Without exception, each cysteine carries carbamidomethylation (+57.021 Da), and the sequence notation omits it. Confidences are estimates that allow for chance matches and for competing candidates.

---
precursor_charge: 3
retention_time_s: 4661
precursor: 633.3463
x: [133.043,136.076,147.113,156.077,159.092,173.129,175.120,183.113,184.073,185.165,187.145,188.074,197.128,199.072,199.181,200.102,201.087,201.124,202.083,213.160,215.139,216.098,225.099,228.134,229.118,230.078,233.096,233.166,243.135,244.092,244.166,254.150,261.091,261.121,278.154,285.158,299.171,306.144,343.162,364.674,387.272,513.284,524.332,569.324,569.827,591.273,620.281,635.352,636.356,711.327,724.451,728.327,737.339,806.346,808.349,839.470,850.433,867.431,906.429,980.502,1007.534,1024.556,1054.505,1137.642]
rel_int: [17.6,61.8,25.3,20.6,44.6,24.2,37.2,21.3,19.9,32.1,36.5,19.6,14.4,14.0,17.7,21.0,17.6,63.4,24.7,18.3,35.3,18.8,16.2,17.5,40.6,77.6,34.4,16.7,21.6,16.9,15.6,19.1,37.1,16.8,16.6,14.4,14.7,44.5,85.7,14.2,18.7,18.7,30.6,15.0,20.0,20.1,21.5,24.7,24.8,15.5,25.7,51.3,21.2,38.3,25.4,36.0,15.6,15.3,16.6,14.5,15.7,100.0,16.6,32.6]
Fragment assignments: 175.120: y1 +R; 387.272: y3 +VL; 524.332: y4 +H; 724.451: y6 +SI; 839.470: y7 +D; 1024.556: y9 +GQ; 1137.642: y10 +L; 569.324: y10^2+; 230.078: b2 +ND; 343.162: b3 +L; 1007.534: y9-NH3; 202.083: a2; 299.171: LGQ internal; 306.144: SAF internal; 569.827: y10^2+ isotope
Plausible peptides:
- NDLISAFLGQDSIHVLR	secure, 99%
Mods: none
Theoretical neutral mass: 1897.0058 Da
Share of listed intensity explained: 33%
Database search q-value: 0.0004
Residues whose order the peaks leave open: N1-D2, I4-F7, G9-Q10, S12-I13, V15-L16

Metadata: Proteolysis: trypsin. The fragments were produced by HCD.